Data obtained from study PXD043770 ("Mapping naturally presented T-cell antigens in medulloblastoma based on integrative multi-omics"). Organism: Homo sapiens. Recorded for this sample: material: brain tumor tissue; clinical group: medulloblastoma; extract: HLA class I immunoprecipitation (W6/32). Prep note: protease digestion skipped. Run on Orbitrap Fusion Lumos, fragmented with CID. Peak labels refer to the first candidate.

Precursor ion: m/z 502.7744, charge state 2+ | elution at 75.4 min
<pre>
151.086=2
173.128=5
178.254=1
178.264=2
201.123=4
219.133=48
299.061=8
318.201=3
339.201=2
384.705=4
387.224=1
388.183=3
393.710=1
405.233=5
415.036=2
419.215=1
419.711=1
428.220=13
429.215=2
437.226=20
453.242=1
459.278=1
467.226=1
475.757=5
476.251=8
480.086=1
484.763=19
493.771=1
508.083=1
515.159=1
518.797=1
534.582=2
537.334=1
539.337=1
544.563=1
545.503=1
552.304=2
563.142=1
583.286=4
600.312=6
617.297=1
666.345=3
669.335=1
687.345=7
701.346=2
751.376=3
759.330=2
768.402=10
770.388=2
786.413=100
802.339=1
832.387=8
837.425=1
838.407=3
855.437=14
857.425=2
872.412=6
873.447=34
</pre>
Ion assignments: 201.123 (y2-H2O), 219.133 (y2), 318.201 (y3), 339.201 (b3), 387.224 (y4-H2O), 405.233 (y4), 453.242 (b4), 493.771 (parent-H2O 2+), 552.304 (y5), 583.286 (b5-NH3), 600.312 (b5), 666.345 (y6), 669.335 (b6-H2O), 687.345 (b6), 768.402 (b7-H2O), 786.413 (b7), 855.437 (b8-H2O), 873.447 (b8)
Rank 1: QPINFSVSL
Chance of being right: 99%
Calculated monoisotopic mass: 1003.5338 Da; Precursor error: +0.4 ppm; Share of listed intensity explained: 63%; Cleavages seen: 6 of 8; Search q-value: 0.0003; Protein match: Protein transport protein Sec16A (SEC16A, O15027); Protein's organism: Homo sapiens; Order taken from the database: Q1-I3